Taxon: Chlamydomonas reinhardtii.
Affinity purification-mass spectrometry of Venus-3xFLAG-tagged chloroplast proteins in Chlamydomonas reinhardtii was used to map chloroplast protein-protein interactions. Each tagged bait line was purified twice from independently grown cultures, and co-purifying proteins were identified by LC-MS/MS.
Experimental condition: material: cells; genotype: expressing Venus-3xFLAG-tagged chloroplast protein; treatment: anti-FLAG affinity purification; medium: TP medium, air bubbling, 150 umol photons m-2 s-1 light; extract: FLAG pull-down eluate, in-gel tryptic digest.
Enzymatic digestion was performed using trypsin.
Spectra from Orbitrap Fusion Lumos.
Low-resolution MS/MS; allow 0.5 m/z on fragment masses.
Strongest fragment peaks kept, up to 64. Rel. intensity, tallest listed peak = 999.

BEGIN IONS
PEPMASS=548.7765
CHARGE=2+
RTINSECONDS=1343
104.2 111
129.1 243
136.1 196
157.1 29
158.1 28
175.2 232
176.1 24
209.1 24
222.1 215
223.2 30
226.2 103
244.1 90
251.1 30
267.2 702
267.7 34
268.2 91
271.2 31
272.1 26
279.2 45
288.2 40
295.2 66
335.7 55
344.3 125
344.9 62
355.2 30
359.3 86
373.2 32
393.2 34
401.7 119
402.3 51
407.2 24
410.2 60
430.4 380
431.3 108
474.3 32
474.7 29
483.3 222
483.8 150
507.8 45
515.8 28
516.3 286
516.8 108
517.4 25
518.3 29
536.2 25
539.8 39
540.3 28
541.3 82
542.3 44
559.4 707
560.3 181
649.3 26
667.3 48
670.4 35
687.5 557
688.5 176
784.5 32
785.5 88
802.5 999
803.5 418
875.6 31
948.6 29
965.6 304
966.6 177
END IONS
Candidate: MYDKEAALR (prob. 0.99)
Error: +0.2 ppm
Share of listed intensity explained: 73%
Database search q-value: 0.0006
Stretches of unproven order: none
Peak assignments: immonium Y = 136.1 | y1-H2O = 157.1 | y1 = 175.2 | a2 = 267.2 | y2 = 288.2 | b2 = 295.2 | y6^2+ = 344.3 | y3 = 359.3 | y7^2+ = 401.7 | b3 = 410.2 | y4 = 430.4 | y4 isotope = 431.3 | y8^2+ = 483.3 | precursor-H2O^2+ = 539.8 | y5-H2O = 541.3 | y5 = 559.4 | y5 isotope = 560.3 | b5-H2O = 649.3 | b5 = 667.3 | y6-NH3 = 670.4 | y6 = 687.5 | y6 isotope = 688.5 | y7-H2O = 784.5 | y7-NH3 = 785.5 | y7 = 802.5 | y7 isotope = 803.5 | y8-NH3 = 948.6 | y8 = 965.6 | y8 isotope = 966.6